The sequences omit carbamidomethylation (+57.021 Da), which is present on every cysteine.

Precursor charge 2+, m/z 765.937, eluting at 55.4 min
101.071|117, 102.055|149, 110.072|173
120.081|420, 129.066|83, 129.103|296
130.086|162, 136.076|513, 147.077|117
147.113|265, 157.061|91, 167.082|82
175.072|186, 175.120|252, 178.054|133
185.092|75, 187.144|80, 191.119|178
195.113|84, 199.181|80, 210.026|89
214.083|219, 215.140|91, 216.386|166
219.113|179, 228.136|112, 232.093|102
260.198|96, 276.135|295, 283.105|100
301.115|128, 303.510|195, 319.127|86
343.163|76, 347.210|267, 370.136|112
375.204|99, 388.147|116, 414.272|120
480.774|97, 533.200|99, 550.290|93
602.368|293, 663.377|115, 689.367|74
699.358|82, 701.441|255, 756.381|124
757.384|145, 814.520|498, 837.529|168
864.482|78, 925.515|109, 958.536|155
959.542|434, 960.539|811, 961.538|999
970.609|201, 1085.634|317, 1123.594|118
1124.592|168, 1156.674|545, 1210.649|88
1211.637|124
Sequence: FAGVADGVIVGSAIVR, secure
PTMs: none; Formula: C69H115N19O20; Monoisotopic mass: 1529.8566 Da; Backbone bonds with an ion: 9 of 15; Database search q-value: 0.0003; Protein: Tryptophan synthase alpha chain (trpA, A0ABT6TF77); Position in protein: 227-242; Precursor neutral mass: 1529.859 Da
Peak annotations: 120.081 [Imm-F] | 175.120 [y1] | 191.119 [a2] | 219.113 [b2] | 228.136 [internal-AGV] | 276.135 [b3] | 343.163 [internal-GVAD] | 347.210 [a4] | 375.204 [b4] | 602.368 [y6] | 699.358 [b8-H2O] | 701.441 [y7] | 814.520 [y8] | 970.609 [y10] | 1085.634 [y11] | 1156.674 [y12]

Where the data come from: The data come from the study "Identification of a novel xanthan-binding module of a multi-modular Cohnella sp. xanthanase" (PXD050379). Sample organism: Cohnella sp. Sample details: strain: 56 VKM B-36720; genome: JAZDQE000000000; material: culture supernatant (secretome); extract: in-gel tryptic digest. enzyme=trypsin. The fragmentation method was HCD, and the measurements were made on Q Exactive HF.